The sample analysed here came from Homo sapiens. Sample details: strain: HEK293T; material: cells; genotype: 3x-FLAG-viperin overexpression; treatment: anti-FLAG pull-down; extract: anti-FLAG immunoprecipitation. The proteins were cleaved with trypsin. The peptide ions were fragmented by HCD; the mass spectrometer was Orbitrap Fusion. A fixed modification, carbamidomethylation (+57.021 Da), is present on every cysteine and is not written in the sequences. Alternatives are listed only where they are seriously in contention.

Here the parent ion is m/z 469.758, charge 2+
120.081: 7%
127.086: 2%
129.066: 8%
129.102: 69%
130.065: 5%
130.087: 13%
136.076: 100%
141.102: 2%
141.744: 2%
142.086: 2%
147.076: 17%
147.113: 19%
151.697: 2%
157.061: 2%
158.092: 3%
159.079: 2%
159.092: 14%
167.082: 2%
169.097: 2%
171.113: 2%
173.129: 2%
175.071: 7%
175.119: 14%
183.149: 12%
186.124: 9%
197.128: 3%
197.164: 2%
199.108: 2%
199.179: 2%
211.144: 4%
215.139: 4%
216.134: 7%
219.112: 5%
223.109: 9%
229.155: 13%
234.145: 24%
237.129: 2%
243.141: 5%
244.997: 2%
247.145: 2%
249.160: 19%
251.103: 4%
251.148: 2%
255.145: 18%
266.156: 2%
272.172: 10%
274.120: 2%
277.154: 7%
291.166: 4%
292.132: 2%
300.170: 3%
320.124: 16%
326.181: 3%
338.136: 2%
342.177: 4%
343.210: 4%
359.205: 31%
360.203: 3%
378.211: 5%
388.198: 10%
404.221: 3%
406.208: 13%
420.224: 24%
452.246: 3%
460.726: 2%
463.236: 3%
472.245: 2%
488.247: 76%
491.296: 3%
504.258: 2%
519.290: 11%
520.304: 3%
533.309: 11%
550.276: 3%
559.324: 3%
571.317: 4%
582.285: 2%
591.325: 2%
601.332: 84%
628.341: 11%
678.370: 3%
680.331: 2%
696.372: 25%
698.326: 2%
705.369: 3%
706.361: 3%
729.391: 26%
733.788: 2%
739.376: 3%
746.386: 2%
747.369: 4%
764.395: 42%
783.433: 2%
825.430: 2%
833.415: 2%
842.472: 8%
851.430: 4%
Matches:
* GGKYIWSK 99%
Calculated mass: 937.5022 Da
Matched intensity: 38%
Bond coverage: 5 of 7
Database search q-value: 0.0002
Source protein: S-adenosylmethionine-dependent nucleotide dehydratase RSAD2 (RSAD2, Q8WXG1)
Measured neutral mass: 937.501 Da
Order not shown by the fragments: G1-K3
Fragment annotation: {"y1-H2O": 129.102, "y1-NH3": 130.087, "Y immonium": 136.076, "y1": 147.113, "W immonium": 159.092, "y2-H2O": 216.134, "y2": 234.145, "b5-H2O^2": 251.148, "a4": 378.211, "b4-H2O": 388.198, "y6-NH3^2": 404.221, "b4": 406.208, "y3": 420.224, "int YIW": 463.236, "a5": 491.296, "b5": 519.290, "y4": 533.309, "y5": 696.372, "b6": 705.369}
Probable second peptide in the scan: SSYLESPR (2+), giving b2 175.071, y1 175.119, y2 272.172, b3 338.136, y3 359.205, y4 488.247, y5 601.332, y6 764.395, y7 851.430